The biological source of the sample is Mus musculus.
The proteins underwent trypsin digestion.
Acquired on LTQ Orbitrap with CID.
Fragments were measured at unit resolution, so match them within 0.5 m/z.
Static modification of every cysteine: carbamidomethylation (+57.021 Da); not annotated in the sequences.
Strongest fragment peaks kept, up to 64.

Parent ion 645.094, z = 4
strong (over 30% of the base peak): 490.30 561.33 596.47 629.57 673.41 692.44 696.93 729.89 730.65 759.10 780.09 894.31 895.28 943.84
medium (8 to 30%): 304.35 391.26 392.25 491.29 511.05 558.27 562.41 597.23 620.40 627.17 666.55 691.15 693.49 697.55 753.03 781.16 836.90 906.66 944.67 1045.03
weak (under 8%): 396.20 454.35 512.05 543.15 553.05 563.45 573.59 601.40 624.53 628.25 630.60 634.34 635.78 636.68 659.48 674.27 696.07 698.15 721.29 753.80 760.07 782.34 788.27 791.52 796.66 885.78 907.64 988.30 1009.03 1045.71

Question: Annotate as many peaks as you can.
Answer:
629.57	b17 3+ or b11 2+
894.31	b16 2+
780.09	b14 2+
943.84	b17 2+
561.33	y5
696.93	b19 3+
759.10	b21 3+
730.65	b13 2+
673.41	b12 2+ or b18 3+
596.47	b16 3+
490.30	y4
692.44	y6
391.26	y3
1045.03	b19 2+
558.27	b15 3+
836.90	b15 2+
906.66	y8 or y16-H2O 2+
693.49	y6 isotope
392.25	y3 isotope
491.29	y4 isotope
562.41	y5 isotope
304.35	y2
791.52	y7
659.48	b6-H2O
1009.03	b18 2+

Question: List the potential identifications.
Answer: ILHPSEAHILFSNVLDVMAVSER (0.99)

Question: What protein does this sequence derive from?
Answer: Ephexin-1 (Ngef, Q8CHT1), residues 308 to 330.